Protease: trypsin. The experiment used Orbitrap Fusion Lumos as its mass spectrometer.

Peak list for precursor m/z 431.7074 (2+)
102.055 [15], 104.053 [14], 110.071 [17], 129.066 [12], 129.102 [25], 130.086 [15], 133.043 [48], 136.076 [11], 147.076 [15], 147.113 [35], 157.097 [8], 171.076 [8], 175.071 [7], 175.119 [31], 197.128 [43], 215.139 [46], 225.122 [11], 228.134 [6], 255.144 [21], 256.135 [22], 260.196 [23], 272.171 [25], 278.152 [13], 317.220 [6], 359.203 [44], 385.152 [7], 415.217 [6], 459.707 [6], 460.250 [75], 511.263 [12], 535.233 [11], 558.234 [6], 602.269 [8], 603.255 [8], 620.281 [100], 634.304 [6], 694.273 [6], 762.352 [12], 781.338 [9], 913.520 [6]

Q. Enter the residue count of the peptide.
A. Residues: 7.

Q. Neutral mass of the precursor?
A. In daltons, 861.400, from (m/z − 1.00728) × 2.

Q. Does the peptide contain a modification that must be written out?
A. Yes, carbamidomethylation on C3.

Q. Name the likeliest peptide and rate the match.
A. ELC(cam)TSPR
Chance of being right: 0.99

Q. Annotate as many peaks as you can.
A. 620.281 y5, 460.250 y4, 133.043 imm C(cam), 215.139 a2, 359.203 y3, 175.119 y1, 272.171 y2, 255.144 y2-NH3, 102.055 a1, 225.122 b2-H2O, 603.255 y5-NH3, 602.269 y5-H2O, 385.152 b3-H2O

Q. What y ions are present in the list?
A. y1, y2, y3, y4 and y5.

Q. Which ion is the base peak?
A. The identity of the m/z 620.281 peak is y5: the last 5 residues (CTSPR), charge 1+.

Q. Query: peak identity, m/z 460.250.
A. m/z 460.250 represents y4, namely the last 4 residues (TSPR), charge 1+.

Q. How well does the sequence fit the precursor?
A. Theory gives m/z 431.7080; the error is then -1.4 ppm.